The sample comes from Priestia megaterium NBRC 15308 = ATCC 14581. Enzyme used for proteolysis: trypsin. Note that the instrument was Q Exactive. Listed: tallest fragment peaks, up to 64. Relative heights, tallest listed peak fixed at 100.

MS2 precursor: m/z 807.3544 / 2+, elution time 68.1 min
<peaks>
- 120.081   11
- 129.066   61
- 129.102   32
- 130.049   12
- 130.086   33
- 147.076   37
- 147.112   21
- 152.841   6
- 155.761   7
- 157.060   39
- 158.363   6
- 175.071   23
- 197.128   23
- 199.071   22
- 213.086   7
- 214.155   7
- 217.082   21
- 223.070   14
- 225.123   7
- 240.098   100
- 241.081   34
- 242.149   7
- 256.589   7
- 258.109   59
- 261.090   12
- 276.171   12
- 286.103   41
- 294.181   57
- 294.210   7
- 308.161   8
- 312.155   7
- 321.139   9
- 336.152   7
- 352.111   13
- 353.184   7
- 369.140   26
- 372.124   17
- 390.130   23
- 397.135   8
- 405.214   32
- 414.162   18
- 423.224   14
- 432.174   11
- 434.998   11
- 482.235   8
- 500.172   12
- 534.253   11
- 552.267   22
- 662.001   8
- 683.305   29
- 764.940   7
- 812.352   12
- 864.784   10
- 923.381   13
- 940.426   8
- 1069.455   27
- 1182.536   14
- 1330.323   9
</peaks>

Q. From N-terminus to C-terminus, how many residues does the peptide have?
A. It contains 13 residues.

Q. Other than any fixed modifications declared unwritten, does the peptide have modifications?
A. None to report.

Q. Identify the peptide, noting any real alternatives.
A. SSEQIEQEMEEFK
Chance of being right: 99%

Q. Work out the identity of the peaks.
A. EQ-H2O internal = 240.10, EQ internal = 258.11, y2 = 294.18, b3-H2O = 286.10, b2-H2O = 157.06, a2 = 147.08, y1-NH3 = 130.09, y3-H2O = 405.21, y1-H2O = 129.10, y5 = 683.31, y8 = 1069.46, b2 = 175.07, SE-H2O internal = 199.07, y4 = 552.27, y1 = 147.11, SE internal = 217.08, b4-H2O = 414.16, y9 = 1182.54, y3 = 423.22, y7-NH3 = 923.38, y2-H2O = 276.17, EM internal = 261.09, y6 = 812.35, y4-H2O = 534.25, immonium F = 120.08, b4 = 432.17, QI internal = 242.15, QI-CO internal = 214.16